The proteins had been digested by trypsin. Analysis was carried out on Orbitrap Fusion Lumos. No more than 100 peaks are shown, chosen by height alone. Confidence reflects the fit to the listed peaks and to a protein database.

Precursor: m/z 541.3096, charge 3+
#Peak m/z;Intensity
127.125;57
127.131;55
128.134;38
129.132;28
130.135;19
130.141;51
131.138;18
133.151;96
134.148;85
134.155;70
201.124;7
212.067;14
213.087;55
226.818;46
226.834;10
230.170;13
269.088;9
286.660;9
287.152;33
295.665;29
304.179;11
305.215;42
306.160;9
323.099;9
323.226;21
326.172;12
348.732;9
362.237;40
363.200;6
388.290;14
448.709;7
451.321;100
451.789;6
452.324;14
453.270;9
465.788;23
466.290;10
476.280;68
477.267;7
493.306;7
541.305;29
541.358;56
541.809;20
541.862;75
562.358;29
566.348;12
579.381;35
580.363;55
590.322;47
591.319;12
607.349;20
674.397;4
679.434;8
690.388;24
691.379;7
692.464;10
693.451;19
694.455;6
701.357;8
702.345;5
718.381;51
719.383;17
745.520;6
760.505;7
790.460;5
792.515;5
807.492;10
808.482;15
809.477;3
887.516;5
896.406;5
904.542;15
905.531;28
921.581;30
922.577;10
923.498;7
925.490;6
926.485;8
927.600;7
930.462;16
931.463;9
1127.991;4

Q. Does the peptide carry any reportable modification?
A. Yes, list a TMTpro tag on the N-terminus and a TMTpro tag on K9.

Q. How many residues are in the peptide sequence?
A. It has 9 residues.

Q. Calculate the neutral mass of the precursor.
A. The expression (m/z − 1.00728) × 3 evaluates to 1620.907 Da.

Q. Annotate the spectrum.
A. y1 at 451.32; y2 at 579.38; y3 at 692.46; y4 at 807.49; y5 at 904.54; b1 at 362.24; b2 at 476.28; b3 at 590.32; b4 at 718.38; b6 at 930.46; y2-NH3 at 562.36; y4-NH3 at 790.46; y5-NH3 at 887.52; b4-NH3 at 701.36; a4 at 690.39; int PDI at 326.17; cleaved tag at 305.22; tag reporter at 127.13; tag reporter at 127.13; tag reporter at 128.13; tag reporter at 129.13; tag reporter at 130.14; tag reporter at 130.14; tag reporter at 131.14; tag reporter at 133.15; tag reporter at 134.15; tag reporter at 134.16; y1 isotope at 452.32; b4 isotope at 719.38; b6 isotope at 931.46

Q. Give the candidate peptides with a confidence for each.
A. [+304.2071]-GNNQPDIQK[+304.2071] (99%)

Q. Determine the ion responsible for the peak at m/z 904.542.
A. m/z 904.542 is due to y5, that is, the last 5 residues (PDIQK), charge 1+.

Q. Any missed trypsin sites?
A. No.

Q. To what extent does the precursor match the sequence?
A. m/z (calc) = 541.3100; error = -0.7 ppm.